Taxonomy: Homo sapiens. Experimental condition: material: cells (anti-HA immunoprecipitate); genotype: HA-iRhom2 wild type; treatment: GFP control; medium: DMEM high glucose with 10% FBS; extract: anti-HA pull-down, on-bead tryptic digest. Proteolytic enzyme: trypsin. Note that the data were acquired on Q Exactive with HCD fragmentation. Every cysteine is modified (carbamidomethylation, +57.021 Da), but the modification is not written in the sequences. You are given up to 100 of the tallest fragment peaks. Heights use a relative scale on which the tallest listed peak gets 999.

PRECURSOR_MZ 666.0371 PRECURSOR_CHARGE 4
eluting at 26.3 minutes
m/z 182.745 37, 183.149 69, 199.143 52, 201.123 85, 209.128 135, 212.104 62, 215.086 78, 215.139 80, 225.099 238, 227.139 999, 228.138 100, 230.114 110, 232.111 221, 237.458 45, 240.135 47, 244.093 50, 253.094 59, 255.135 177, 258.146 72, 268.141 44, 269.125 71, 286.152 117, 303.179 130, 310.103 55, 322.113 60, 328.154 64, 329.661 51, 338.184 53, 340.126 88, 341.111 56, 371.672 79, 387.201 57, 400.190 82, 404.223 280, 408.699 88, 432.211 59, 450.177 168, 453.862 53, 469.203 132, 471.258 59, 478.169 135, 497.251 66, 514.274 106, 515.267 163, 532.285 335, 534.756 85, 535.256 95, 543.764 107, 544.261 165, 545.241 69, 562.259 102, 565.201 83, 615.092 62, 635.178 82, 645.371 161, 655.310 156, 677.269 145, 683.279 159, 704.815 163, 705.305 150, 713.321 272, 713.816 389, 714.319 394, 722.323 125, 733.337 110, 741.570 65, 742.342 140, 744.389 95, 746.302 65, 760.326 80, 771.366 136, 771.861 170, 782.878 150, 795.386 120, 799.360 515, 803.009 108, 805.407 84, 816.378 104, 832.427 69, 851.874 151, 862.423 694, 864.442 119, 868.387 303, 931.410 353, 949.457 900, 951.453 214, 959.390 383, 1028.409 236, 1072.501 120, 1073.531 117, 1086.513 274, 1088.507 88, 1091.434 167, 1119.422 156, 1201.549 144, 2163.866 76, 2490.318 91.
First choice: (+26.02)-DLERDSGCCVQNDHSGCIQTQR (prob. 0.90)
Modifications: an acetaldehyde adduct on the N-terminus
Calculated mass: 2660.1126 Da
Share of listed intensity explained: 61%
Bonds covered: 16 of 21
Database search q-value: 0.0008
Protein: Inactive rhomboid protein 2 (RHBDF2, Q6PJF5)
Location: 492-513
Observed mass: 2660.119 Da
Order not fixed by the main ion series: D1-L2, E3-D5, Q11-N12, Q21-R22
Fragment ions: internal-QT-H2O at 212.10, internal-HS at 225.10, a2 at 227.14, internal-QT at 230.11, internal-DH at 253.09, b2 at 255.14, y2-NH3 at 286.15, y2 at 303.18, internal-DHS-H2O at 322.11, b5^2 at 328.15, internal-DHS at 340.13, b6^2 at 371.67, y3-NH3 at 387.20, b7^2 at 400.19, y3 at 404.22, internal-IQTQ at 471.26, y4-H2O at 514.27, y4-NH3 at 515.27, y4 at 532.29, y9-H2O^2 at 534.76, y9-NH3^2 at 535.26, y9^2 at 543.76, y5 at 645.37, b5 at 655.31, y12-H2O^2 at 713.32, y12-NH3^2 at 713.82, y12-NH3^2 isotope at 714.32, y12^2 at 722.32, b6 at 742.34, a7 at 771.37, y13^2 at 771.86, b7 at 799.36, y20^3 at 803.01, y6 at 805.41, y14^2 at 851.87, y7 at 862.42, y8 at 949.46, b8 at 959.39, y9 at 1086.51, a9 at 1091.43, b9 at 1119.42, y10 at 1201.55